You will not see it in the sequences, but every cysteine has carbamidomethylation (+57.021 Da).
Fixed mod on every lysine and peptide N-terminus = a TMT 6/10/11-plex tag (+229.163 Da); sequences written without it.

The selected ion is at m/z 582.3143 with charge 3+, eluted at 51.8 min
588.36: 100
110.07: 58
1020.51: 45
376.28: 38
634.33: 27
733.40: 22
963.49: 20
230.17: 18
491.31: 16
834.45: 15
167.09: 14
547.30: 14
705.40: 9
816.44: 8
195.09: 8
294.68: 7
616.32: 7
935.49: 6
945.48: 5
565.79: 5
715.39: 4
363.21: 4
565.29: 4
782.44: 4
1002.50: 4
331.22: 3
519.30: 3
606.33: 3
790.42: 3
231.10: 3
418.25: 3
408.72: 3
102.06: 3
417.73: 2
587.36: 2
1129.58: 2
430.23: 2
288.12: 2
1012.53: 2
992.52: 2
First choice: TSESVTEGHPDK, probability 0.99
Elemental formula: C68[13C]8H123N17[15N]2O27; Calculated mass: 1743.9045 Da; Error: +9.5 ppm; Matched intensity: 95%; Bonds covered: 11 of 11; Protein match: S-adenosylmethionine synthase (metK, B8FSB9); Species: Desulfitobacterium hafniense; Precursor neutral mass: 1743.921 Da; Order not shown by the fragments: none
Labelled peaks: imm. E (102.06), imm. H (110.07), int(GH-CO) (167.09), int(GH) (195.09), cleaved tag (230.17), int(TE) (231.10), int(TEG) (288.12), y3 2+ (294.68), b1 (331.22), y4 2+ (363.21), y1 (376.28), b2 (418.25), y2 (491.31), a3 (519.30), b3 (547.30), y3 (588.36), a4 (606.33), b4-H2O (616.32), b4 (634.33), a5 (705.40), b5-H2O (715.39), b5 (733.40), y5 (782.44), b6-H2O (816.44), b6 (834.45), a7 (935.49), b7-H2O (945.48), b7 (963.49), a8 (992.52), b8-H2O (1002.50), y7 (1012.53), b8 (1020.51)

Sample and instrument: Biological source: Desulfitobacterium hafniense DCB-2. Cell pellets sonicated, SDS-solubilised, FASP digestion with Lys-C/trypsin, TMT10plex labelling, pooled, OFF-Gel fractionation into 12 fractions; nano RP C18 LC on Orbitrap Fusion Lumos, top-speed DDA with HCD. Sample details: strain: DCB-2; material: cells; extract: OFF-Gel peptide fraction; fraction: 02. The proteins were cleaved with trypsin. Instrument: Orbitrap Fusion Lumos, HCD.